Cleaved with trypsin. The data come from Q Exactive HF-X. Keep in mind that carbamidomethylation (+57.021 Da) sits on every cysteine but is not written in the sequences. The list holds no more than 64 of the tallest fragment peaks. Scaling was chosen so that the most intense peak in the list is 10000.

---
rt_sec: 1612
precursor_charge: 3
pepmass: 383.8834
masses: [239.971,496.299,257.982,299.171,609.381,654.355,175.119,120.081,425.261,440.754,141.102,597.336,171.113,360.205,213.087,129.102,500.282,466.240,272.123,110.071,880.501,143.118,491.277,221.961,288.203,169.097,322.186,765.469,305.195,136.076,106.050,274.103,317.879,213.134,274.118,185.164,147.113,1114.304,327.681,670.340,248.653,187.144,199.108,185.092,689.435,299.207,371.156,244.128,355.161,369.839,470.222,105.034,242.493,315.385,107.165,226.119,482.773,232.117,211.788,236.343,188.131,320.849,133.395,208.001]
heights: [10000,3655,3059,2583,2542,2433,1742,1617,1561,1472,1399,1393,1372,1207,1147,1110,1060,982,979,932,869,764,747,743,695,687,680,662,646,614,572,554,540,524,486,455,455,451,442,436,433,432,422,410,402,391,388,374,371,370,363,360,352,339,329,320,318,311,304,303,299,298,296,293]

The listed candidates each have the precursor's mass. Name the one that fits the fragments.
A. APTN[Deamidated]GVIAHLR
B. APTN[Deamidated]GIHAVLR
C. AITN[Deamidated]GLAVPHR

APTN[Deamidated]GVIAHLR, labeled A. b and y ions that find a matching peak: 13 for A, 7 for B and 1 for C.

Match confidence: 0.99
What each peak is:
y4	496.299
y5	609.381
y1	175.119
y3	425.261
y8^2	440.754
a2	141.102
y10^3	360.205
N[Deamidated]GV internal	272.123
immonium H	110.071
y8	880.501
y9^2	491.277
y2	288.203
b2	169.097
IAH internal	322.186
y7	765.469
y5^2	305.195
TN[Deamidated]G internal	274.103
y3^2	213.134
y4^2	248.653
PTN[Deamidated]G internal	371.156
PTN[Deamidated]GV internal	470.222